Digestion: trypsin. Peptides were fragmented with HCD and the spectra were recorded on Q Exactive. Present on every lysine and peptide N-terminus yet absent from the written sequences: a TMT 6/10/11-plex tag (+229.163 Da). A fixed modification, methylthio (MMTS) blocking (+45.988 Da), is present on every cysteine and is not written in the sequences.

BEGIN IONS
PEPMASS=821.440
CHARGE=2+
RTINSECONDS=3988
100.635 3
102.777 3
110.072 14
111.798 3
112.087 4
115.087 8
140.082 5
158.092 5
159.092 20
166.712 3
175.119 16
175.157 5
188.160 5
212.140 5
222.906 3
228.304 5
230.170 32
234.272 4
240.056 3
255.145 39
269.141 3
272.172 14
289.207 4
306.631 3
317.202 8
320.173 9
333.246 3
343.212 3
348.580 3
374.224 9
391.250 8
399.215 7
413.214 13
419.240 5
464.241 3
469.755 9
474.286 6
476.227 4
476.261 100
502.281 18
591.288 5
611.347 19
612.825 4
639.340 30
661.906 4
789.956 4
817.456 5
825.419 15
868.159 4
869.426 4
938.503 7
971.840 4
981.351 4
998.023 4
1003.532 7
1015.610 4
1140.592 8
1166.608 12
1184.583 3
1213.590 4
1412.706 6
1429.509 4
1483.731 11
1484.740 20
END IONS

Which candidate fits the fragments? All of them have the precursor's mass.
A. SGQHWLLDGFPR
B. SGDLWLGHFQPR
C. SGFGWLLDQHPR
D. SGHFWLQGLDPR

SGQHWLLDGFPR, candidate A.

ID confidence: secure, 99%
Labelled peaks: 110.072 (imm H), 112.087 (imm R-NH3), 158.092 (y1-NH3), 159.092 (imm W), 175.119 (y1), 230.170 (intact tag), 255.145 (y2-NH3), 272.172 (y2), 289.207 (a1), 317.202 (b1), 374.224 (b2), 419.240 (y3), 469.755 (b6++), 474.286 (a3), 476.261 (y4), 502.281 (b3), 591.288 (y5), 611.347 (a4), 639.340 (b4), 817.456 (y7), 825.419 (b5), 938.503 (b6), 1003.532 (y8), 1140.592 (y9), 1166.608 (b8)